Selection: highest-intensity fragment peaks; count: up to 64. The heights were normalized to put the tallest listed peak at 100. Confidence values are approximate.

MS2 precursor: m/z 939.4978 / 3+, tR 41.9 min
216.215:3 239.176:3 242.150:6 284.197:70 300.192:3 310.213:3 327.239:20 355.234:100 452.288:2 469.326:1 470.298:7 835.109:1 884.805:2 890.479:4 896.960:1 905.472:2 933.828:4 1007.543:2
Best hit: ALEWIRTHPPKQEYVQYQARRF
Estimated probability: 0.60
Observed mass: 2815.472 Da
Ion assignments:
  905.472 y14++
  835.109 y19+++
  1007.543 b8
  896.960 y14-NH3++
  933.828 parent-NH3+++

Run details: The specimen is from Hermetia illucens. Sample conditions: material: whole larvae; time: fifth-instar larvae, 24 h after challenge; treatment: untreated control; extract: 8 M urea lysate, ultrafiltration filtrate (peptides). Note that the peptides were measured with no protease digestion. Mass spectrometer Q Exactive HF-X, fragmentation HCD.